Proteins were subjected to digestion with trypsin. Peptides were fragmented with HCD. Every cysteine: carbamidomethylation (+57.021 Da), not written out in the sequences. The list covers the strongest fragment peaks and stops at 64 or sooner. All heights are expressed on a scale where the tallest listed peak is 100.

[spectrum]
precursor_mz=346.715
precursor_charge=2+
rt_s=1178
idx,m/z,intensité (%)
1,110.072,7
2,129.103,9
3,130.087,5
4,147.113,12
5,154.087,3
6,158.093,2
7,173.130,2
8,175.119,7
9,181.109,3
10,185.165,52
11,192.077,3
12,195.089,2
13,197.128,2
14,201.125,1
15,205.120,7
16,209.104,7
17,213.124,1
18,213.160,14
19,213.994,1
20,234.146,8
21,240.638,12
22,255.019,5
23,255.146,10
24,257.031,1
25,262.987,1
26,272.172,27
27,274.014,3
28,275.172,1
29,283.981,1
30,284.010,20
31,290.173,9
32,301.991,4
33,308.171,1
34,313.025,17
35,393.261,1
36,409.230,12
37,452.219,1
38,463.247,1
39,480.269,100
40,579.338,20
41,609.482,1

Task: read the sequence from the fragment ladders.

The 2+ precursor at m/z 346.715 corresponds to a neutral mass of 691.415 Da.

y series | from C-terminus | start H2O + H+ (19.018):
y1 175.119: +156.101 = R
y2 272.172: +97.053 = P
y3 409.230: +137.058 = H
y4 480.269: +71.039 = A
y5 579.338: +99.069 = V
From the last y ion to the intact peptide (MH+): 113.08 = L/I

Matched to LVAHPR, 691.413 Da calc. Note that the steps do not separate L from I.

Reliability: 99%
Fragment annotation:
- 110.072: imm(H)
- 158.093: y1-NH3
- 175.119: y1
- 181.109: int(AH-CO)
- 185.165: a2
- 209.104: int(AH)
- 213.160: b2
- 240.638: y4²⁺
- 255.146: y2-NH3
- 272.172: y2
- 290.173: y5²⁺
- 308.171: int(VAH)
- 409.230: y3
- 463.247: y4-NH3
- 480.269: y4
- 579.338: y5